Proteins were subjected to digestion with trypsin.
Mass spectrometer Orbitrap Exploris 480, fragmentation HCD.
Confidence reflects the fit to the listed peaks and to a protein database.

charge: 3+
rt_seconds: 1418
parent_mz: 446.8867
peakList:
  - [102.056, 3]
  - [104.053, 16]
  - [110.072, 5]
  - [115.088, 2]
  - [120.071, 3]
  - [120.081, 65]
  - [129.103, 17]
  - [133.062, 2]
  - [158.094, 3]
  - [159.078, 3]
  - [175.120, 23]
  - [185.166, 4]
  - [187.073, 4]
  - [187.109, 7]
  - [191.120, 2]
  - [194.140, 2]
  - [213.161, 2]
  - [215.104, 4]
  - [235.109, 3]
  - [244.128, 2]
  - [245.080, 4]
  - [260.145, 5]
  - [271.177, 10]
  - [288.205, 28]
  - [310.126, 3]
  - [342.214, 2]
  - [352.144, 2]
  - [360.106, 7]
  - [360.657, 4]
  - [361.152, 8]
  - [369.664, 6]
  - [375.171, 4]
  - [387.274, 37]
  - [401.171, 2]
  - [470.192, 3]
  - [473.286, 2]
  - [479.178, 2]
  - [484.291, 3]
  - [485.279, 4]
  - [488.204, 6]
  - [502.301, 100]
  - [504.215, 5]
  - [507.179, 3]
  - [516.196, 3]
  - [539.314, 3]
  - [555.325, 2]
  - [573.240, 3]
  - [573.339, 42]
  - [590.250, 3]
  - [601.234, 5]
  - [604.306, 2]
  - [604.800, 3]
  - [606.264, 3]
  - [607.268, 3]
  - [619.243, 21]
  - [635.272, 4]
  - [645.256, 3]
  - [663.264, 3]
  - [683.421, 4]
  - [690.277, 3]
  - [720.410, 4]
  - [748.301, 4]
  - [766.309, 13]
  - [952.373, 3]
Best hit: MKDEDFADVIR (prob. 0.99)
Modified residues: none; Molecular formula: C57H91N15O20S; Calculated mass: 1337.6286 Da; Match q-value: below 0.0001; Precursor neutral mass: 1337.638 Da
Peak assignments:
| m/z | ion |
|---|---|
| 102.056 | Imm-E |
| 104.053 | Imm-M |
| 120.081 | Imm-F |
| 158.094 | y1-NH3 |
| 159.078 | internal AD-CO |
| 175.120 | y1 |
| 185.166 | internal VI-CO |
| 187.073 | internal AD |
| 187.109 | internal DV-CO |
| 194.140 | y3^2 |
| 213.161 | internal VI |
| 215.104 | internal DV |
| 244.128 | internal KD |
| 245.080 | internal DE |
| 260.145 | b2 |
| 271.177 | y2-NH3 |
| 288.205 | y2 |
| 310.126 | b5^2 |
| 360.106 | internal DED |
| 375.171 | b3 |
| 387.274 | y3 |
| 484.291 | y4-H2O |
| 485.279 | y4-NH3 |
| 488.204 | internal KDED |
| 502.301 | y4 |
| 504.215 | b4 |
| 507.179 | internal DEDF |
| 555.325 | y5-H2O |
| 573.339 | y5 |
| 601.234 | b5-H2O |
| 604.306 | y10^2 |
| 619.243 | b5 |
| 720.410 | y6 |
| 748.301 | b6-H2O |
| 766.309 | b6 |
| 952.373 | b8 |